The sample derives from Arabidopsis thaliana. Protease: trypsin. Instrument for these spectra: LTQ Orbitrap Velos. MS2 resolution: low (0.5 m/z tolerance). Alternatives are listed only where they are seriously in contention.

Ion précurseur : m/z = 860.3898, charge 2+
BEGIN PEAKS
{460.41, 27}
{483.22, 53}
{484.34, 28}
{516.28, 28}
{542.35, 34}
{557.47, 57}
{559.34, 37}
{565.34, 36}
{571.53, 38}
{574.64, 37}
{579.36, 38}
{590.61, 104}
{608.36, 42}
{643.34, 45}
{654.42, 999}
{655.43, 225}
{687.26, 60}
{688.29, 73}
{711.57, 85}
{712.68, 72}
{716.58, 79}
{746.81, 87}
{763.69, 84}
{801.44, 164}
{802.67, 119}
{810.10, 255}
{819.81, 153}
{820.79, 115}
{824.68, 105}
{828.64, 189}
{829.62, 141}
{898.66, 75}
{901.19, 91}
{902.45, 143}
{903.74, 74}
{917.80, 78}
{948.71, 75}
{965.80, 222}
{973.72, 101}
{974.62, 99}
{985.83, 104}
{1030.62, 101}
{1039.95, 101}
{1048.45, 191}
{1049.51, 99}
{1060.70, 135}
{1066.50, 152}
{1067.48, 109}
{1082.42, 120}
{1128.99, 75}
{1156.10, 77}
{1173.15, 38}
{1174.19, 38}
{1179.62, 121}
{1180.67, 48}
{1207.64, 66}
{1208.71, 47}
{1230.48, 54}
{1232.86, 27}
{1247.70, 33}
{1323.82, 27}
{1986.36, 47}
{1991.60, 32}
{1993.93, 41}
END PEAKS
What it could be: {"TTYM[Oxidation]FSATM[Oxidation]PPGVER": "very high"}
Modified residues: oxidation on M4 and oxidation on M9 | Elemental formula: C74H114N18O25S2 | Observed mass: 1718.765 Da
Peak labels:
| m/z | ion |
|---|---|
| 460.41 | y4 |
| 557.47 | y5 |
| 654.42 | y6 |
| 801.44 | y7 |
| 902.45 | y8 |
| 973.72 | y9 |
| 1060.70 | y10 |
| 1207.64 | y11 |
| 810.10 | y14++ |
| 1066.50 | b9 |
| 643.34 | b5-NH3 |
| 1048.45 | b9-H2O |
| 655.43 | y6 isotope |
| 1049.51 | b9-H2O isotope |
| 1067.48 | b9 isotope |
| 1208.71 | y11 isotope |